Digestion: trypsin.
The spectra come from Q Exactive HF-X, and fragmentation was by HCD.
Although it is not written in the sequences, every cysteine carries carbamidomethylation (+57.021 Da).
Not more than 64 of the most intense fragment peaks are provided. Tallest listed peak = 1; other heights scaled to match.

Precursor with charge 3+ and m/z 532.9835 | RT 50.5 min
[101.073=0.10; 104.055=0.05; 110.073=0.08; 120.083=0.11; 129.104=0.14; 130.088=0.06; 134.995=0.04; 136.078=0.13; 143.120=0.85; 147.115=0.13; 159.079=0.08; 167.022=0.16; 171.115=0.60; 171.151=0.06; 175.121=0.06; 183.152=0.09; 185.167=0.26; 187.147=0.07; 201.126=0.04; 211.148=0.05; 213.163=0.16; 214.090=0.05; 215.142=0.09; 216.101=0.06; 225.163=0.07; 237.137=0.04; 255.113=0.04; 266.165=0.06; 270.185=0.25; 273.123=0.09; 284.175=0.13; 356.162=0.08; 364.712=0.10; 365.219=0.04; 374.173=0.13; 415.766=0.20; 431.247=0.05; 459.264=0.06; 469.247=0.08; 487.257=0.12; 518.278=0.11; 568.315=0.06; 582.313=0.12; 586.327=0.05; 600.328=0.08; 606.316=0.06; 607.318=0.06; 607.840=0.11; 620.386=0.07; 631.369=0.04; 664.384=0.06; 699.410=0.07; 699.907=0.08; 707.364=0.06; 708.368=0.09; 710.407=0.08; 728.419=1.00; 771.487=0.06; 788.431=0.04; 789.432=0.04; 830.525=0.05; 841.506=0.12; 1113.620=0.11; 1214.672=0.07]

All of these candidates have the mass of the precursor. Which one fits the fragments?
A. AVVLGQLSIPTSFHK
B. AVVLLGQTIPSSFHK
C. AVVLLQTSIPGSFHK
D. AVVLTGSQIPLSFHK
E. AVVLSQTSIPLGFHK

Choice D, AVVLTGSQIPLSFHK.

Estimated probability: 99%
Labelled peaks: 101.073: imm(Q), 110.073: imm(H), 120.083: imm(F), 129.104: y1-H2O, 130.088: y1-NH3, 143.120: a2, 147.115: y1, 159.079: int TG, 171.115: b2, 183.152: int IP-CO, 185.167: int VL-CO, 187.147: int LT-CO, 201.126: int LS, 211.148: int IP, 213.163: int VL, 215.142: int LT, 216.101: int SQ, 255.113: int GSQ-H2O, 266.165: y2-H2O, 270.185: b3, 273.123: int GSQ, 284.175: y2, 364.712: y6^2+, 374.173: int TGSQ, 431.247: y3, 518.278: y4, 582.313: int PLSFH, 607.840: y11^2+, 631.369: y5, 664.384: y12^2+, 710.407: y6-H2O, 728.419: y6, 841.506: y7, 1113.620: y10, 1214.672: y11